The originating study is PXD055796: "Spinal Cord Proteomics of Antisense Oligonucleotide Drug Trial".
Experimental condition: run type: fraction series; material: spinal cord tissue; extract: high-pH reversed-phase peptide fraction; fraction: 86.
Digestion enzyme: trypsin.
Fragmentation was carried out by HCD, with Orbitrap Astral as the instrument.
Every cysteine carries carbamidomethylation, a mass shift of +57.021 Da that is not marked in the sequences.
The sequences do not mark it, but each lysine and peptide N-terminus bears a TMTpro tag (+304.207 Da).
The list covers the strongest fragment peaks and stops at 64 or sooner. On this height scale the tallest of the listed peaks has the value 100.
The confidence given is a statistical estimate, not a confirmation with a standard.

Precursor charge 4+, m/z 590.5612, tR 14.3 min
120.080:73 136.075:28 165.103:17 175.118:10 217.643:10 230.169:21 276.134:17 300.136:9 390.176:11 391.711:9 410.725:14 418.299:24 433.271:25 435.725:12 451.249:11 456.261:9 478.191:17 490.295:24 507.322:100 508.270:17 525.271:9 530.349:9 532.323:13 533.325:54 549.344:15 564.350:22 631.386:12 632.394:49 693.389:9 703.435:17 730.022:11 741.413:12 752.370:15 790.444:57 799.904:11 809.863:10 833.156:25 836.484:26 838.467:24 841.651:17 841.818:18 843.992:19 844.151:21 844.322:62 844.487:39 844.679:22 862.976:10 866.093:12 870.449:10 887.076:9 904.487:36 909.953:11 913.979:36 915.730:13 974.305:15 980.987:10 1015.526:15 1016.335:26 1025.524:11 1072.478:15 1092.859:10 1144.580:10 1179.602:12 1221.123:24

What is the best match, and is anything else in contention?
LDVATDNFFQNPELYIR [confident]

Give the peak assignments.
mz,ion
175.118,y1
564.350,y4
693.389,y5
790.444,y6
904.487,y7
418.299,b1
533.325,b2
632.394,b3
703.435,b4
390.176,internal FQN
478.191,internal TDNF
120.080,immonium F
136.075,immonium Y